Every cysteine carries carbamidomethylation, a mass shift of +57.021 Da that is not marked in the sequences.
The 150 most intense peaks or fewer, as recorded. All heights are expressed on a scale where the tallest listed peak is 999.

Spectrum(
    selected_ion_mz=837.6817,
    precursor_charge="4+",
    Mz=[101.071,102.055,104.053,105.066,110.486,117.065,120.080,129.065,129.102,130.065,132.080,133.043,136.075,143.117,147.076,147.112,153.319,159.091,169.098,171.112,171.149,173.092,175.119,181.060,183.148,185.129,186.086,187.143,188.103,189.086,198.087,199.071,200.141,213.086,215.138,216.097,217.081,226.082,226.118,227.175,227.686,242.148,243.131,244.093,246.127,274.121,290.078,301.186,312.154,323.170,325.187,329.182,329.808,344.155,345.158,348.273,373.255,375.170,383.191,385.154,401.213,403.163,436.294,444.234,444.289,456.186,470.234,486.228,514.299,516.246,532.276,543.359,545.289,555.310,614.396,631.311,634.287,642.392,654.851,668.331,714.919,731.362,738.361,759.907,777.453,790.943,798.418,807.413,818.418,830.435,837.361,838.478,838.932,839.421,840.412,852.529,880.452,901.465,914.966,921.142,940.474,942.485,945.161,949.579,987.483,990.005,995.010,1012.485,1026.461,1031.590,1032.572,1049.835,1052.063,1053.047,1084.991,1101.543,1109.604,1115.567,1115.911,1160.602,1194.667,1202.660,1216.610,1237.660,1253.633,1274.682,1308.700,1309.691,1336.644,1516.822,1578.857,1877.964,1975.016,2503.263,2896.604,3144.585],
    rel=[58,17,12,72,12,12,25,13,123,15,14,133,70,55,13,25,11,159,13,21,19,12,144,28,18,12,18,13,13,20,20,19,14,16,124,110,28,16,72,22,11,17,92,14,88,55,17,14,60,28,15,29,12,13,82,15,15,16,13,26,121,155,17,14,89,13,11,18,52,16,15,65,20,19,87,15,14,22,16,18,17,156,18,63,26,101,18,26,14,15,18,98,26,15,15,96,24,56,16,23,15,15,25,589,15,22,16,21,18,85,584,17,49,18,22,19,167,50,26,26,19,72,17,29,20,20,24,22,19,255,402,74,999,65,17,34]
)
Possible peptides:
1. LECLASGIWTNKPPQCLAAQCPPLKIPER (99%)
Elemental formula: C147H239N41O42S3
Monoisotopic mass: 3346.6988 Da
Bonds covered: 16 of 28
Organism: Homo sapiens
Order not shown by the fragments: L1-E2, S6-N11, P14-A18, P23-L24, P27-E28
Assignments: 101.07 [Imm-Q] | 102.06 [Imm-E] | 133.04 [Imm-C(cam)] | 143.12 [GI-CO internal] | 159.09 [Imm-W] | 171.11 [GI internal] | 175.12 [y1] | 185.13 [LA internal] | 188.10 [TN-CO internal] | 198.09 [TN-H2O internal] | 215.14 [a2] | 216.10 [TN internal] | 226.12 [PQ internal] | 243.13 [b2] | 246.13 [CL-CO internal] | 274.12 [CL internal] | 290.08 [EC internal] | 323.17 [PPQ internal] | 329.18 [LASG internal] | 345.16 [CLA internal] | 375.17 [a3] | 385.15 [b3-H2O] | 401.21 [y3] | 403.16 [b3] | 514.30 [y4] | 516.25 [b4] | 555.31 [y9²⁺] | 642.39 [y5] | 654.85 [y11²⁺] | 818.42 [y14-NH3²⁺] | 839.42 [b15-H2O²⁺] | 852.53 [y7] | 921.14 [y24³⁺] | 949.58 [y8] | 1012.49 [b9-H2O] | 1052.06 [y18²⁺] | 1109.60 [y9] | 1237.66 [y10] | 1308.70 [y11] | 1877.96 [y16] | 1975.02 [y17]

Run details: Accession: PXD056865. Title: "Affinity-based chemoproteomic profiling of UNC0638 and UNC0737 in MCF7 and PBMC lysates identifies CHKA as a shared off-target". The sample under study is from Homo sapiens. The sample: strain: peripheral blood mononuclear cells; material: whole cell lysate; extract: affinity pull-down on immobilised UNC0965 (biotinylated UNC0638). Digestion: trypsin. Instrument: Q Exactive. These are deconvoluted peaks, so an ion of higher charge, the precursor included, can appear at its 1+ m/z.